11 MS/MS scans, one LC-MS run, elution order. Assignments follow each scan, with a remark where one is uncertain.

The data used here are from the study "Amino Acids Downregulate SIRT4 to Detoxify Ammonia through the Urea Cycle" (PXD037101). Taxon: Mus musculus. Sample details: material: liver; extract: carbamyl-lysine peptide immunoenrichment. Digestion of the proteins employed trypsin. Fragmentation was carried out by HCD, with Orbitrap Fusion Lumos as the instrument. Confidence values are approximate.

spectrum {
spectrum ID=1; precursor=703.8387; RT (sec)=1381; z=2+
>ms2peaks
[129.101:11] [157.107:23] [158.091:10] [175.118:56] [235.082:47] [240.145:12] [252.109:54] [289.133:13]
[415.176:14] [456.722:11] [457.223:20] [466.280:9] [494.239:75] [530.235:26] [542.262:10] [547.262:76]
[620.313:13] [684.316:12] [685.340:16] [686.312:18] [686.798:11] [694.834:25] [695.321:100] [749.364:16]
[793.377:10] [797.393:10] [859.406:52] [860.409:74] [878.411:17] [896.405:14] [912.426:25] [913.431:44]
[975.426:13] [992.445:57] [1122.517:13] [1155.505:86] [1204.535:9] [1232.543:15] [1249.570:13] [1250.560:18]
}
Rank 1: RQFDHLDSTMR picked at isotope +1
Probability: 0.99
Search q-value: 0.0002 | Measured neutral mass: 1405.663 Da (M+1 peak)
What each peak is:
157.107: y1-18
158.091: y1-17
175.118: y1
289.133: y2-17
456.722: b7^2+
457.223: b7^2+ 13C
494.239: y4
530.235: b4-17
547.262: b4
684.316: b5
694.834: precursor-17^2+
797.393: b6
859.406: y7
860.409: y7 13C
912.426: b7
913.431: b7 13C
1232.543: y10-17
1249.570: y10

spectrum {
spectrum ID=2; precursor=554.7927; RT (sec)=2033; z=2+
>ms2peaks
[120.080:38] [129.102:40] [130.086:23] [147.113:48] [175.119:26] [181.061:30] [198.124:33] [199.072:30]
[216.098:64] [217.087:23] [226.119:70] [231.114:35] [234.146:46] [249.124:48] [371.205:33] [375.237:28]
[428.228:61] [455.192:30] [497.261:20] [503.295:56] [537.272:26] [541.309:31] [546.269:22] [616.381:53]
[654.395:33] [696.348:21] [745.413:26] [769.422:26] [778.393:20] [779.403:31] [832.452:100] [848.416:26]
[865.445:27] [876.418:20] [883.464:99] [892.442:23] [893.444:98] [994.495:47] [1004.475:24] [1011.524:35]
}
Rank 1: PQNDLLGHSK
Probability: 0.99
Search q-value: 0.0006 | Measured neutral mass: 1107.571 Da | Specificity: one end was not made by the enzyme
What each peak is:
129.102: y1-18
130.086: y1-17
147.113: y1
198.124: a2
226.119: b2
234.146: y2
371.205: y3
428.228: y4
455.192: b4
497.261: y9-18^2+
541.309: y5
654.395: y6
769.422: y7
883.464: y8
994.495: y9-17
1011.524: y9

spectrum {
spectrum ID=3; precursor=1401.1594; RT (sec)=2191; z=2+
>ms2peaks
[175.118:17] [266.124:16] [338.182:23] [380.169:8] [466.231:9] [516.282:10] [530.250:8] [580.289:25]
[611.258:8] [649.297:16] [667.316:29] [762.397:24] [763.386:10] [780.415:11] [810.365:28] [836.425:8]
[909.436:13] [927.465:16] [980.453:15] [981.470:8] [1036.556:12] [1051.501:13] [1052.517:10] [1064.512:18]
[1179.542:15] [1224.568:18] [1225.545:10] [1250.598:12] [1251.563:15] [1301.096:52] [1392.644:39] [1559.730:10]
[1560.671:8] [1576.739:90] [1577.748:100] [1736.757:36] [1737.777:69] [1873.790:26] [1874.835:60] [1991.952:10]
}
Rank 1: TVHQNSIFHC(cam)PTQAQAAVAQC(cam)FER picked at isotope +1
Probability: 0.50
Alternative assignments: TVHQNSIFHC(cam)PTQ(deam)AQAAVAQC(cam)FER, 0.40; TVHQNSIFHC(cam)PTQAQ(deam)AAVAQC(cam)FER, 0.05
Deamidation and a 13C precursor both add about 1 Da.
Measured neutral mass: 2800.304 Da (M+1 peak)
What each peak is, taking the likeliest candidate:
175.118: y1
266.124: HQ internal
338.182: b3
380.169: HQN internal
580.289: b5
611.258: y4
649.297: b6-18
667.316: b6
762.397: b7-18
763.386: b7-17
780.415: b7
810.365: y6
909.436: y7
927.465: b8
980.453: y8
1051.501: y9
1064.512: b9
1179.542: y10
1224.568: b10
1250.598: y11
1559.730: y14-17
1576.739: y14
1577.748: y14 13C
1736.757: y15
1874.835: b17-17

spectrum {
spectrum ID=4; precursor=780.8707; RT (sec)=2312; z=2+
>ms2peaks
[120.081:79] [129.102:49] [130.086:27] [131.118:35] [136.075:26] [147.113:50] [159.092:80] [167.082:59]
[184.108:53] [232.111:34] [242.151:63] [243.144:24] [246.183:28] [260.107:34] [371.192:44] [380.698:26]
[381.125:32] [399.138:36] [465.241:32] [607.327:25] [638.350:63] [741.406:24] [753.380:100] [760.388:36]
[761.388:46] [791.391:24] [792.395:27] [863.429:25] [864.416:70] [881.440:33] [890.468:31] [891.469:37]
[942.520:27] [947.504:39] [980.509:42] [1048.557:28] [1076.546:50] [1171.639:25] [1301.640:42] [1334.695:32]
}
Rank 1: QMSSFVQN(deam)GSTFVK
Probability: 0.99
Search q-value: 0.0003 | Measured neutral mass: 1559.727 Da
What each peak is:
120.081: imm. F
129.102: y1-18
130.086: y1-17
147.113: y1
232.111: a2
246.183: y2
260.107: b2
638.350: y6
753.380: y7
863.429: y8-18
864.416: y8-17
881.440: y8
980.509: y9
1301.640: y12

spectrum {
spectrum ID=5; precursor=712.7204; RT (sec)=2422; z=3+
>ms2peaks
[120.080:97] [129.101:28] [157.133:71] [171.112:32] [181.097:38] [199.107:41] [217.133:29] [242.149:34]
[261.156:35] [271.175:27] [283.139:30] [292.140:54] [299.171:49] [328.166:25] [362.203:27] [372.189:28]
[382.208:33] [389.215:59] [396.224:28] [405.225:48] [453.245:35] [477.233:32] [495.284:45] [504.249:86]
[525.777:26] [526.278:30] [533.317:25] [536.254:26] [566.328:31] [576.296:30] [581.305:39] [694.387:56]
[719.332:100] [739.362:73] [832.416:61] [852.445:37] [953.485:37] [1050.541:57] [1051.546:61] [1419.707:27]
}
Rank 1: ALPGHLKPFETLLSQN(deam)QGGK
Probability: 0.85
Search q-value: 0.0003 | Measured neutral mass: 2135.139 Da
What each peak is:
120.080: imm. F
129.101: y1-18
157.133: a2
261.156: y3
292.140: PGH internal
372.189: y4-17
389.215: y4
405.225: LPGH internal
533.317: PGHLK internal
719.332: y7
832.416: y8
1419.707: y13

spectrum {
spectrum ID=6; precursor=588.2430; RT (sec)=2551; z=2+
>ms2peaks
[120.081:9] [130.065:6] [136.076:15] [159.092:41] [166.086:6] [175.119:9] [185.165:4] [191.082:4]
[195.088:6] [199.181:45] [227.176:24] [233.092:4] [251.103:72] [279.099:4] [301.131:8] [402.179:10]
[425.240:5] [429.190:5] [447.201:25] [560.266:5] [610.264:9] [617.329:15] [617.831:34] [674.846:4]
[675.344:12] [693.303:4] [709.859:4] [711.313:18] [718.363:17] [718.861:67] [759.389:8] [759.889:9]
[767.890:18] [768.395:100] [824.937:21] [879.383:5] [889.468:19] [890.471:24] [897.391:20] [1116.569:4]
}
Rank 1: DYWTYHGSF
Probability: 0.99
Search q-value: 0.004 | Measured neutral mass: 1174.471 Da | Specificity: one end was not made by the enzyme
What each peak is:
120.081: imm. F
136.076: imm. Y
159.092: imm. W
166.086: y1
251.103: a2
279.099: b2
402.179: TYH internal
429.190: y4-18
447.201: y4
610.264: y5
693.303: y6-18
711.313: y6
879.383: y7-18
897.391: y7

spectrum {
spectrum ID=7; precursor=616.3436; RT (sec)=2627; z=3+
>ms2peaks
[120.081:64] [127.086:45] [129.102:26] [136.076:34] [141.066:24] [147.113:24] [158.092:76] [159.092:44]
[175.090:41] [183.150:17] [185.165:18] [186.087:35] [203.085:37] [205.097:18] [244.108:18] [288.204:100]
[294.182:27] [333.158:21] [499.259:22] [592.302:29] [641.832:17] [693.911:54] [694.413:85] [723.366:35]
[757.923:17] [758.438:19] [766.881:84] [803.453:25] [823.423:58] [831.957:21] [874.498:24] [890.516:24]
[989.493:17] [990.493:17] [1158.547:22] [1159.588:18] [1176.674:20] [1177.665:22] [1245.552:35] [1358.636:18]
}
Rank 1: NAFGAPLTK(cam)LQNIQFK
Probability: 0.40
Measured neutral mass: 1846.009 Da
What each peak is:
120.081: imm. F
129.102: y1-18
147.113: y1
158.092: a2
186.087: b2
294.182: y2
333.158: b3
693.911: y11^2+
694.413: y11^2+ 13C
890.516: y7
1176.674: y9

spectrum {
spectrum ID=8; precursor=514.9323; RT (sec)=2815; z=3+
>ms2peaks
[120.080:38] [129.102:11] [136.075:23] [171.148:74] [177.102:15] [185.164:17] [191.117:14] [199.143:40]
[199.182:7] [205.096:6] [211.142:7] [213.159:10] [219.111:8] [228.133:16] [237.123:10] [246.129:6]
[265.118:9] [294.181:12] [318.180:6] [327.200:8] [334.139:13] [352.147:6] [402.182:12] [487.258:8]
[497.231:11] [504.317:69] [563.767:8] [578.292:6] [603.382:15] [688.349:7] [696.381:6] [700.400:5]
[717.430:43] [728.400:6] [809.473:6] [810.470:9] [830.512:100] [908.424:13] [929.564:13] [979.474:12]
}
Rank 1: GFLVFAGC(cam)LMK(cam)DK
Probability: 0.35
Measured neutral mass: 1541.775 Da
What each peak is:
120.080: imm. F
129.102: y1-18
177.102: a2
205.096: b2
318.180: b3
563.767: y9^2+
578.292: y4
908.424: y7
979.474: y8

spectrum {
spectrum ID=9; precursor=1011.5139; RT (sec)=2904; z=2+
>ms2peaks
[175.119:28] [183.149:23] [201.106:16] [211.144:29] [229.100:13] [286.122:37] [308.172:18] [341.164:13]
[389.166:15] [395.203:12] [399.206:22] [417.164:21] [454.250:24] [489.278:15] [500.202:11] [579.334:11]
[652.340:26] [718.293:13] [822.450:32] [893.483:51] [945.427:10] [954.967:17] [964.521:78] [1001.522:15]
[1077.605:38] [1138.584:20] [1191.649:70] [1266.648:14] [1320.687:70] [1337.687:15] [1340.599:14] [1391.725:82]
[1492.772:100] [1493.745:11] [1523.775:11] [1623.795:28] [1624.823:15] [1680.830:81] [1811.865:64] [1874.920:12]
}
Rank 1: LPMGMTAENLAAK(ac)YNISR
Probability: 0.90
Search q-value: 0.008 | Measured neutral mass: 2021.013 Da
What each peak is:
175.119: y1
183.149: a2
201.106: PM-28 internal
211.144: b2
229.100: PM internal
286.122: PMG internal
399.206: b4
417.164: PMGM internal
489.278: y4
652.340: y5
822.450: y6
893.483: y7
954.967: y17^2+
964.521: y8
1077.605: y9
1191.649: y10
1320.687: y11
1391.725: y12
1492.772: y13
1680.830: y15
1811.865: y16

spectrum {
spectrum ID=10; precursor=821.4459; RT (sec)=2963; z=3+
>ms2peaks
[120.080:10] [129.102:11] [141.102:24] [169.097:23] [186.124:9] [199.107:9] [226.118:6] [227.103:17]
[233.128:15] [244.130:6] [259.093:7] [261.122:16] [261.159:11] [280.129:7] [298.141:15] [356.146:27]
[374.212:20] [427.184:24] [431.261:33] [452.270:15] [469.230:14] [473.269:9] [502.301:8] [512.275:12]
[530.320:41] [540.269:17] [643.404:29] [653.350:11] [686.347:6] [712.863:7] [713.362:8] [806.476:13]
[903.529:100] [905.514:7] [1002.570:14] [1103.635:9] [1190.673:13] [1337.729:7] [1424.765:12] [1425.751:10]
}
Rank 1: APEEILAEK(cam)SFSTVPYIVGINK
Probability: 0.70
Measured neutral mass: 2461.316 Da
What each peak is:
120.080: imm. F
129.102: y1-18
141.102: a2
169.097: b2
199.107: PE-28 internal
227.103: PE internal
233.128: PY-28 internal
244.130: y2-17
259.093: EE internal
261.122: PY internal
261.159: y2
280.129: b3-18
298.141: b3
356.146: PEE internal
427.184: b4
431.261: y4
452.270: y8^2+
469.230: PEEI internal
530.320: y5
540.269: b5
643.404: y6
653.350: b6
806.476: y7
903.529: y8
1103.635: y10
1190.673: y11
1337.729: y12
1424.765: y13

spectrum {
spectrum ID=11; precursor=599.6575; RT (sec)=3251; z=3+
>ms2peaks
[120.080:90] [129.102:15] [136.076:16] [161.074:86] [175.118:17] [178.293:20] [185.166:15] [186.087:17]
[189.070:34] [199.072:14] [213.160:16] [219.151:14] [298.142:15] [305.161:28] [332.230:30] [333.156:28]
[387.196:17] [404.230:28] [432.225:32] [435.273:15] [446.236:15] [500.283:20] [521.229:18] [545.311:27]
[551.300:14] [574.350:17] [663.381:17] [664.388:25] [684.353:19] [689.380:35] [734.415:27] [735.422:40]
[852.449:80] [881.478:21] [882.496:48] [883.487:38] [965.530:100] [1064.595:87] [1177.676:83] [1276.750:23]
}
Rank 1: GMGGAFVLVLYDEIK(cam)K
Probability: 0.75
Measured neutral mass: 1795.951 Da
What each peak is:
120.080: imm. F
129.102: y1-18
136.076: imm. Y
161.074: a2
185.166: VL-28 internal
186.087: GGA internal
189.070: b2
213.160: VL internal
332.230: y2
333.156: GGAF internal
574.350: y4
689.380: y5
852.449: y6
965.530: y7
1064.595: y8
1177.676: y9
1276.750: y10